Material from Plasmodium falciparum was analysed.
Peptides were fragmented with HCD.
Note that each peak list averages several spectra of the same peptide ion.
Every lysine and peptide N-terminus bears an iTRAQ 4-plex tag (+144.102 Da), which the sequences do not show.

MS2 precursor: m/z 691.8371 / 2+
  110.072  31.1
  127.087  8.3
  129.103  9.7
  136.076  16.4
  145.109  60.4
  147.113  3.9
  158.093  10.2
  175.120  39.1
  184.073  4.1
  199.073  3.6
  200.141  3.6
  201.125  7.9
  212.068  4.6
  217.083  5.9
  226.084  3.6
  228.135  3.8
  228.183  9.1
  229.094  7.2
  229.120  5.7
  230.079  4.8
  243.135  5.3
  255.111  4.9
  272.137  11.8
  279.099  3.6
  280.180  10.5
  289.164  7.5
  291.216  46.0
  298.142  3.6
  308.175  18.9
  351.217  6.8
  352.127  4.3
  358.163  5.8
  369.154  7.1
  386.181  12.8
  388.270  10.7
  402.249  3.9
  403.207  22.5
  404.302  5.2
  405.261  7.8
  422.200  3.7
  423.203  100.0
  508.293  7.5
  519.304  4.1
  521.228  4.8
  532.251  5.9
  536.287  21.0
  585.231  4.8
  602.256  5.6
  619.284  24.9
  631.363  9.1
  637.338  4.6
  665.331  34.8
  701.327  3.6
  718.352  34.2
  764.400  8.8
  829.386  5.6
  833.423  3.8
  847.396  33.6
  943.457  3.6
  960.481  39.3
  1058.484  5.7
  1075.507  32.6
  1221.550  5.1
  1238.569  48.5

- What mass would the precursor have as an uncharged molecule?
  Evaluating 2 × (m/z − 1.00728) gives 1381.660 Da.

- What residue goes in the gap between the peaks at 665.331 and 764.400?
  gap=99.069; residue=valine (V); residue mass=99.068

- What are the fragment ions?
  136.076 = imm(Y); 145.109 = whole tag; 158.093 = y1-NH3+; 175.120 = y1+; 199.073 = int. SE-H2O; 201.125 = int. DI-CO; 217.083 = int. SE; 229.094 = int. NN; 229.120 = int. DI; 243.135 = int. IE; 272.137 = y2-NH3+; 280.180 = a1+; 289.164 = y2+; 308.175 = b1+; 358.163 = int. DIE; 386.181 = y3-NH3+; 403.207 = y3+; 423.203 = b2+; 508.293 = a3+; 532.251 = y4+; 536.287 = b3+; 602.256 = y5-NH3+; 619.284 = y5+; 637.338 = a4+; 665.331 = b4+; 701.327 = y6-NH3+; 718.352 = y6+; 764.400 = b5+; 829.386 = y7-H2O+; 833.423 = b6-H2O+; 847.396 = y7+; 943.457 = y8-NH3+; 960.481 = y8+; 1058.484 = y9-NH3+; 1075.507 = y9+

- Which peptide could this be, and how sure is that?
  YDIEVSENNR
Estimated confidence: very high, 99%

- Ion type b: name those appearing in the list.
  b1, b2, b3, b4 and b5.

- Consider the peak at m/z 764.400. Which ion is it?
  The signal at m/z 764.400 is annotated b5+: the first 5 residues (YDIEV), charge 1+.